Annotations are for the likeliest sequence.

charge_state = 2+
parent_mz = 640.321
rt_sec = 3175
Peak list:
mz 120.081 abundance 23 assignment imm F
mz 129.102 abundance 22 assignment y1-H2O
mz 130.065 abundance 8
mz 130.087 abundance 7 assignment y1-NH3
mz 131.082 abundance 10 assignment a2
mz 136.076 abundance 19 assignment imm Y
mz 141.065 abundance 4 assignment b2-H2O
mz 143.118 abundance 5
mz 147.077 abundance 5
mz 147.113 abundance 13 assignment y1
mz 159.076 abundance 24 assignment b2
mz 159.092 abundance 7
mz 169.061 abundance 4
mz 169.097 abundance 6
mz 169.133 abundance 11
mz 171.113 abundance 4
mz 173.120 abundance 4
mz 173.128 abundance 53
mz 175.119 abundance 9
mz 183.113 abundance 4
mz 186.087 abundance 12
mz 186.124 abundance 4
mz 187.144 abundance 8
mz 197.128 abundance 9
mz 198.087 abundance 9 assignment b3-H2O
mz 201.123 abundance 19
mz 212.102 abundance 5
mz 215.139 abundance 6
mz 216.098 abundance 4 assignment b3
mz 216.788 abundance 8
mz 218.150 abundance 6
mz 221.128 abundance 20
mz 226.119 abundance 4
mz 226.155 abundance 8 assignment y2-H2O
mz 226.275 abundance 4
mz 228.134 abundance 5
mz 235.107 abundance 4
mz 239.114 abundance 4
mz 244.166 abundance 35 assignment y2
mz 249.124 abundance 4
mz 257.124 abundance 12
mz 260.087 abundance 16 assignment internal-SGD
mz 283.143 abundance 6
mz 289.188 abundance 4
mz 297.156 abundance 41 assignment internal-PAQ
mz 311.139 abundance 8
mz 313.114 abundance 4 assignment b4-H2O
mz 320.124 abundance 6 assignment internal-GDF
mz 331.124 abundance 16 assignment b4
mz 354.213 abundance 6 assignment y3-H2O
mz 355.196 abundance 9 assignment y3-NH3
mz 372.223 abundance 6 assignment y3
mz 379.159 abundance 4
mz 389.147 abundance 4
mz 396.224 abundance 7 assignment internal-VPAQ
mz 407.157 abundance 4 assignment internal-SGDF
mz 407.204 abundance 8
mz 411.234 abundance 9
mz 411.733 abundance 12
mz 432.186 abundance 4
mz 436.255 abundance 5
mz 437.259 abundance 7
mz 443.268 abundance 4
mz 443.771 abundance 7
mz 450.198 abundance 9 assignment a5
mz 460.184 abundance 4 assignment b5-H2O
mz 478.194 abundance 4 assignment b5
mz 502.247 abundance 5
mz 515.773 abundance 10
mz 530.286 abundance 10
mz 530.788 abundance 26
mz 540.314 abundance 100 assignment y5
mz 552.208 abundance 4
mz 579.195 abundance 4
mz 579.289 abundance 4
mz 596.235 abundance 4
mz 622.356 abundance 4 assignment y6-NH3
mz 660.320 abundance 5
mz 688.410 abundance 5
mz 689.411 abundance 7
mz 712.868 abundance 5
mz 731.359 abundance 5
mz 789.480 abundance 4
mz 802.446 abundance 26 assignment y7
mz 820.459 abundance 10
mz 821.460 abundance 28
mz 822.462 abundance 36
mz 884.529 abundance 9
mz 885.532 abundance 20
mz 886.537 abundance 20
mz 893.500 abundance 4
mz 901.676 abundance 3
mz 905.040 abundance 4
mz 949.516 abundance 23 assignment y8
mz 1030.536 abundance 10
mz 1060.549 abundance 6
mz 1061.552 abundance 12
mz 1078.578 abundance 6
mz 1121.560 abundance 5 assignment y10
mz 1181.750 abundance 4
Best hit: ASGDFYVPAQPK 0.99
Bond coverage: 8 of 11 | Protein match: 60s ribosomal protein l7 (A0A0F7SQN3) | Position in protein: 78-89 | Species: Phaffia rhodozyma | Measured neutral mass: 1278.627 Da

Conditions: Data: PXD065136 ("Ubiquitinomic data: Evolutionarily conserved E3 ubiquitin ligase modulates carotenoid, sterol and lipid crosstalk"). Derived from Phaffia rhodozyma. The sample: strain: CBS 6938; genotype: wild type; material: cells; time: 12 h culture; extract: K-ε-GG ubiquitin remnant peptide enrichment. The digest was prepared with trypsin. Fragmentation: HCD; instrument: Q Exactive HF-X.